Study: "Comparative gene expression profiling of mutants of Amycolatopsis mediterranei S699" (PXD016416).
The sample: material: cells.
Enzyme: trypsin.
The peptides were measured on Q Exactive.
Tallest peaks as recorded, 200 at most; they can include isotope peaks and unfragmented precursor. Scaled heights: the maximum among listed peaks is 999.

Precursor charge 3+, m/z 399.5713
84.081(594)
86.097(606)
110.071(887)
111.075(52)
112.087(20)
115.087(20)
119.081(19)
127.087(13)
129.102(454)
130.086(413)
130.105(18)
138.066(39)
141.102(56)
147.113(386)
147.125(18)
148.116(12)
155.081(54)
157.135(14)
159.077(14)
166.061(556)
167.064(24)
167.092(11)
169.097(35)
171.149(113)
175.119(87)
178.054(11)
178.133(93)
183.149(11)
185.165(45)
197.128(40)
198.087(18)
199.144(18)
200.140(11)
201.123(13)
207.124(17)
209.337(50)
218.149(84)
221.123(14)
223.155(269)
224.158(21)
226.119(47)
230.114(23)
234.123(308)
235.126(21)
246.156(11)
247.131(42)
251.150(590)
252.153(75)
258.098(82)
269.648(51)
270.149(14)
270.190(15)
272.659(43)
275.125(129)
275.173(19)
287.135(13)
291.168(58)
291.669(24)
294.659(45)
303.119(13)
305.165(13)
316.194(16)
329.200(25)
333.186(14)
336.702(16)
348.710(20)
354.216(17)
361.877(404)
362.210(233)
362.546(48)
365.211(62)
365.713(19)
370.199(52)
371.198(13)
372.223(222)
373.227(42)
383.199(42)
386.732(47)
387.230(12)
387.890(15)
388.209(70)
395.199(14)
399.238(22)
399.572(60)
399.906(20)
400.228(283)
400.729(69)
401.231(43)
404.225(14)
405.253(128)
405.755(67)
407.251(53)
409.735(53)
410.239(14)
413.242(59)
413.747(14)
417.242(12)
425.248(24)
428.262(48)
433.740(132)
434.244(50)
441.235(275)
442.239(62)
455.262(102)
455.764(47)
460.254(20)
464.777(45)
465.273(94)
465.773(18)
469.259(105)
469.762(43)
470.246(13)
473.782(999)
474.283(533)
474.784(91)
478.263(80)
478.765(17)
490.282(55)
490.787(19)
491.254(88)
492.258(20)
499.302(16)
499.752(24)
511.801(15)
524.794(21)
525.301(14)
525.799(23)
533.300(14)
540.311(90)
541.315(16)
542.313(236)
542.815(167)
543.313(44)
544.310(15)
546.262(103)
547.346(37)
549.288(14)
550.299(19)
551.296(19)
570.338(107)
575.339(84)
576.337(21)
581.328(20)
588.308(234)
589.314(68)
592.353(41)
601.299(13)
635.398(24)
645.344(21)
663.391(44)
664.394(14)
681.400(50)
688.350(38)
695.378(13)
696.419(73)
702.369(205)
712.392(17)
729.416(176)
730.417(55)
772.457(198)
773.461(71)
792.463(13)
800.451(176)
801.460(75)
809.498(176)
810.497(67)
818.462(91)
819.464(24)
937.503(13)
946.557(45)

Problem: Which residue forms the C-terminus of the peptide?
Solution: Lysine, written K.

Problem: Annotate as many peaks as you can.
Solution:
147.113	y1 +K
218.149	y2 +A
275.173	y3 +G
372.223	y4 +P
540.311	y6 +PA
696.419	y7 +R
348.710	y7²⁺
809.498	y8 +L
405.253	y8²⁺
946.557	y9 +H
473.782	y9²⁺
542.313	y10²⁺ +H
361.877	y10³⁺
251.150	b2 +IH
388.209	b3 +H
329.200	b5²⁺ +LR
413.242	b7²⁺ +PA
490.282	b9²⁺ +PG
525.799	b10²⁺ +A
129.102	y1-H2O
130.086	y1-NH3
200.140	y2-H2O
201.123	y2-NH3
354.216	y4-H2O
465.273	y9-NH3²⁺
370.199	b3-H2O
223.155	a2
399.572	precursor³⁺
127.087	int. PG-CO
141.102	int. PA-CO
155.081	int. PG
169.097	int. PA
226.119	int. APG
247.131	int. HH-CO
270.190	int. LR
275.125	int. HH
407.251	int. HLR
544.310	int. HHLR
84.081	K-NH3 immonium
86.097	L/I immonium
110.071	H immonium
112.087	R-NH3 immonium
111.075	H immonium+i
130.105	y1-H2O+i
148.116	y1+i
224.158	a2+i
252.153	b2+i
362.210	y10³⁺+i
362.546	y10³⁺+2i
371.198	b3-H2O+i
373.227	y4+i
399.906	precursor³⁺+i
405.755	y8²⁺+i
413.747	b7²⁺+i
465.773	y9-NH3²⁺+i
474.283	y9²⁺+i
474.784	y9²⁺+2i
490.787	b9²⁺+i
541.315	y6+i
542.815	y10²⁺+i
543.313	y10²⁺+2i
810.497	y8+i

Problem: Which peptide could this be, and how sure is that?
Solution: IHHLRPAPGAK (99%)